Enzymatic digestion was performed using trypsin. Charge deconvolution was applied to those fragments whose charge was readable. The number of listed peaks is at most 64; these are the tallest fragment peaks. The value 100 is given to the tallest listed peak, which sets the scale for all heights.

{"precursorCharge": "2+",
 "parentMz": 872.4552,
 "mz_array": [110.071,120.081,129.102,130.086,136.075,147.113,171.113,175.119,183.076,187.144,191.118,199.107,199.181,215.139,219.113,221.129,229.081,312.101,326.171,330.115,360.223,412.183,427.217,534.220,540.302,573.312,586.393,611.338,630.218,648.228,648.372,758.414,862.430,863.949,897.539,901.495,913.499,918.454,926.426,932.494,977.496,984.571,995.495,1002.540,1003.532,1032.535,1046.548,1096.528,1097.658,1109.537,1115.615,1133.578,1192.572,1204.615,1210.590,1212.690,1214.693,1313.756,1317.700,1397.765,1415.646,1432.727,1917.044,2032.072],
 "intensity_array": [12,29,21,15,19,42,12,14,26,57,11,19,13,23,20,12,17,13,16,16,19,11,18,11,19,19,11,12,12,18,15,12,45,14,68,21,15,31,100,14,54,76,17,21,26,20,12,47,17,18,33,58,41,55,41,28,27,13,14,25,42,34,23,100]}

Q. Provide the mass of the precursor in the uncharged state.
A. It is 1742.896 Da, since (m/z − 1.00728) × 2 gives that value.

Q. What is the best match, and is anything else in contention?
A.
1. TPIDLASNEEVSSILR (fairly high, 90%)

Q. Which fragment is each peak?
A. 171.113 a2, 175.119 y1, 199.107 b2, 427.217 b4, 540.302 b5, 611.338 b6, 863.949 prec-NH3^2, 1046.548 y9, 1133.578 y10, 1204.615 y11, 1317.700 y12, 1432.727 y13